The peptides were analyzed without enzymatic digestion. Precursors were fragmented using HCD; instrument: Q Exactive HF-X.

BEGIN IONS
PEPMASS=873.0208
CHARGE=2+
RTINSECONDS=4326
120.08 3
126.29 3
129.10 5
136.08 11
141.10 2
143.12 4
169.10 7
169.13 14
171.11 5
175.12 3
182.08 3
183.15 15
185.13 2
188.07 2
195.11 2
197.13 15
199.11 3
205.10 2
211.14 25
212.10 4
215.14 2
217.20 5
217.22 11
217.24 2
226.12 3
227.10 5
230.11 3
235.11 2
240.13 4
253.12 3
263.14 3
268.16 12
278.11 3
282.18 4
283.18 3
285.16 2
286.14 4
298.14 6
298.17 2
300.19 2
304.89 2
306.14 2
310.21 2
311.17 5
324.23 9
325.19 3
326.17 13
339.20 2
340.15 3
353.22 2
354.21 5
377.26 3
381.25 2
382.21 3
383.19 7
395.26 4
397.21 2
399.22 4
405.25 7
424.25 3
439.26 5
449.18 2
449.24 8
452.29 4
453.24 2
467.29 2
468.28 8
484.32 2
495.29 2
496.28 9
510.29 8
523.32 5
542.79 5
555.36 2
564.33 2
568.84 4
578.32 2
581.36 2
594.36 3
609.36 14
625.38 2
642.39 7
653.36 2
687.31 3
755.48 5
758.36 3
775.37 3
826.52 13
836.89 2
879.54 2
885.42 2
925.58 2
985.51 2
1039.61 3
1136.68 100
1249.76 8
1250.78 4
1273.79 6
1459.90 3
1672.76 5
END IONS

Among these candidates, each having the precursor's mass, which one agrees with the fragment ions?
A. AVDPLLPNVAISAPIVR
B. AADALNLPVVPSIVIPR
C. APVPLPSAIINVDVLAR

Candidate A. Matches (b and y ions) = 18 for A, 2 for B and 3 for C.

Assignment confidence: confident, 99%
Marked peaks:
175.12,y1
484.32,y4
555.36,y5
642.39,y6
755.48,y7
826.52,y8
925.58,y9
1039.61,y10
1136.68,y11
568.84,y11²⁺
1249.76,y12
625.38,y12²⁺
1459.90,y14
171.11,b2
286.14,b3
383.19,b4
496.28,b5
609.36,b6
467.29,y4-NH3
405.25,y8-NH3²⁺
143.12,a2
468.28,a5
581.36,a6
282.18,API internal
285.16,NVA internal
310.21,PIV internal
311.17,PNV internal
324.23,PLL internal
325.19,LPN internal
326.17,DPL internal
381.25,APIV internal
382.21,PNVA internal
439.26,DPLL internal
495.29,PNVAI internal